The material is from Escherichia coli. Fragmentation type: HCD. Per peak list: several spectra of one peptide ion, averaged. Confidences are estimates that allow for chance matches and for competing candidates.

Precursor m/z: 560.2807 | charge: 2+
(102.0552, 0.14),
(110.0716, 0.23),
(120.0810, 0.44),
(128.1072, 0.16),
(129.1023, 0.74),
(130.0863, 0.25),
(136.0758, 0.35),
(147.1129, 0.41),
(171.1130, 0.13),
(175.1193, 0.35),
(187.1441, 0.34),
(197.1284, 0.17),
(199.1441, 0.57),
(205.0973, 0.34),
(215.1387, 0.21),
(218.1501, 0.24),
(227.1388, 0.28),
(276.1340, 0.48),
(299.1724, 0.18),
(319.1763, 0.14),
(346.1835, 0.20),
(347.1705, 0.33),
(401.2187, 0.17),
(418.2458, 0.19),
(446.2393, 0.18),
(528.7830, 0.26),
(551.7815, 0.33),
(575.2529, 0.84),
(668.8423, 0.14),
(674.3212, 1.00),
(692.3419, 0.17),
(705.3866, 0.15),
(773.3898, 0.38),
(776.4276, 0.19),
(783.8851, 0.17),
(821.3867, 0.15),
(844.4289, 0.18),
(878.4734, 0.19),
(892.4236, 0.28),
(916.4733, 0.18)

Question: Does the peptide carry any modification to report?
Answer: Negative.

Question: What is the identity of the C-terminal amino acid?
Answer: It is arginine (R).

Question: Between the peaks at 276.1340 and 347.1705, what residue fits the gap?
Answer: Observed difference: 71.0365. Matching residue: alanine (A). Residue mass: 71.0371.

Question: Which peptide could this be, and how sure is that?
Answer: FGAAVVGGDNGR [99%]

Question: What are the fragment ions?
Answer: {"120.0810": "F immonium", "171.1130": "internal-AV", "175.1193": "y1", "199.1441": "internal-VV", "205.0973": "b2", "276.1340": "b3", "299.1724": "internal-GAAV", "319.1763": "a4", "346.1835": "y3", "347.1705": "b4", "418.2458": "a5", "446.2393": "b5", "575.2529": "y6", "674.3212": "y7", "773.3898": "y8", "844.4289": "y9"}

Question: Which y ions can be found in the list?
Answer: y1, y3, y6, y7, y8 and y9.

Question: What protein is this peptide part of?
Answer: Outer membrane protein assembly factor BamB (bamB, P77774), residues 204 to 215.

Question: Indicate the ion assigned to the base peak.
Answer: For m/z 674.3212, the assignment is y7: the last 7 residues (VGGDNGR), charge 1+.

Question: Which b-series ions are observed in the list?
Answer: b2, b3, b4 and b5.